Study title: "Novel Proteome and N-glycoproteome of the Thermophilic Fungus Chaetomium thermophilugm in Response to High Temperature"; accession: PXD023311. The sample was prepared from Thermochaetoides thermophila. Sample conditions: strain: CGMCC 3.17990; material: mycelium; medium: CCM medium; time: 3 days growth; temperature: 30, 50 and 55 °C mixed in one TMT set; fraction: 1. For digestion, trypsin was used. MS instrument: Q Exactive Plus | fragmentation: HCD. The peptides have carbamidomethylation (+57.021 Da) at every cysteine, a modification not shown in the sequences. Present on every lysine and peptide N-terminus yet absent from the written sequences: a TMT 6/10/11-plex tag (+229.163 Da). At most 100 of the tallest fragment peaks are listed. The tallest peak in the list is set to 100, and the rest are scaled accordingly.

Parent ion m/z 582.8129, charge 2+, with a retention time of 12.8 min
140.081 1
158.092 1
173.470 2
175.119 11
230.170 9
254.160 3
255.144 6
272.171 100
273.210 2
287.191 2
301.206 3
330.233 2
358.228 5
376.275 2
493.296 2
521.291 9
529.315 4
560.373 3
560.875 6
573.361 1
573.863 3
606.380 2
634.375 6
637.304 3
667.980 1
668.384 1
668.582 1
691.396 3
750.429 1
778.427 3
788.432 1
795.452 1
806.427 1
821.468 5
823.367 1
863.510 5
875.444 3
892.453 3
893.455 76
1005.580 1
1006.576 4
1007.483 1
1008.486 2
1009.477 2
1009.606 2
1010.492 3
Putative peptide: GAYLGSDPR 99%
Mods: only the fixed ones; Calculated monoisotopic mass: 1163.6138 Da; Error: -2.2 ppm; Cleavages seen: 8 of 8; Protein match: Proline dehydrogenase (CTHT_0074640, G0SI62); Taxon: Chaetomium thermophilum; Precursor neutral mass: 1163.611 Da; Order taken from the database: none
Ions assigned: y1-NH3 at 158.092, y1 at 175.119, cleaved tag at 230.170, y2-H2O at 254.160, y2-NH3 at 255.144, y2 at 272.171, b1 at 287.191, a2 at 330.233, b2 at 358.228, a3 at 493.296, b3 at 521.291, a4 at 606.380, b4 at 634.375, b5 at 691.396, a6 at 750.429, b6 at 778.427, b7-H2O at 875.444, b7 at 893.455